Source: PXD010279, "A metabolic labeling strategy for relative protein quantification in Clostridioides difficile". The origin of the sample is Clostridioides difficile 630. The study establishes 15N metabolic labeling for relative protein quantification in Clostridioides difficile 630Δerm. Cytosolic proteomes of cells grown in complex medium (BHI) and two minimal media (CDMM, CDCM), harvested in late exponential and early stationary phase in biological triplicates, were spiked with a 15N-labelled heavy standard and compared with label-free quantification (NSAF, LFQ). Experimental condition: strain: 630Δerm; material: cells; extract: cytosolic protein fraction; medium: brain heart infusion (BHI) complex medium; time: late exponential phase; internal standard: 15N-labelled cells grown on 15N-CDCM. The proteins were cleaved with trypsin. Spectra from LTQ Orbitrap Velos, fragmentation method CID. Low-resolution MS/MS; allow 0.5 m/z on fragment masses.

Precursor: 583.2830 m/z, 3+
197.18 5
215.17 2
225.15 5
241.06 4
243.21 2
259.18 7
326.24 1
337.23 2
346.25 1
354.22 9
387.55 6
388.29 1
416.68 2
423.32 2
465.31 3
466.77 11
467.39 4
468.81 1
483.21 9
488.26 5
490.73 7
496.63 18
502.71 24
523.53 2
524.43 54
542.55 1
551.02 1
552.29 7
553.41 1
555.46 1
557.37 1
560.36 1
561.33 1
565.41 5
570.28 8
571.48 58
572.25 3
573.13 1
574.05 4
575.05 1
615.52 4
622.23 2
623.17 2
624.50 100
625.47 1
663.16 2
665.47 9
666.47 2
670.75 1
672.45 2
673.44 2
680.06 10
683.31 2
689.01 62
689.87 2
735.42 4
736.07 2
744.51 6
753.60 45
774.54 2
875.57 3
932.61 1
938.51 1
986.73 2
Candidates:
1. EIEESIDSATGKTPDR (secure, 99%)
PTMs: none; Elemental formula: C71H118N20O31; Mass error: -0.0 ppm; Protein's organism: Clostridioides difficile; Precursor neutral mass: 1746.827 Da
Peak identities:
y12(2+)	624.50
y13(2+)	689.01
y10(2+)	524.43
y14(2+)	753.60
y14(3+)	502.71
y14-H2O(3+)	496.63
y9(2+)	466.77
y13-H2O(2+)	680.06
b4-H2O	483.21
b3-H2O	354.22
b5-H2O	570.28
y14-H2O(2+)	744.51
b2-H2O	225.15
y4	488.26
a2	215.17
b13-H2O(2+)	672.45
y7	774.54
b6-H2O	683.31
y6(2+)	337.23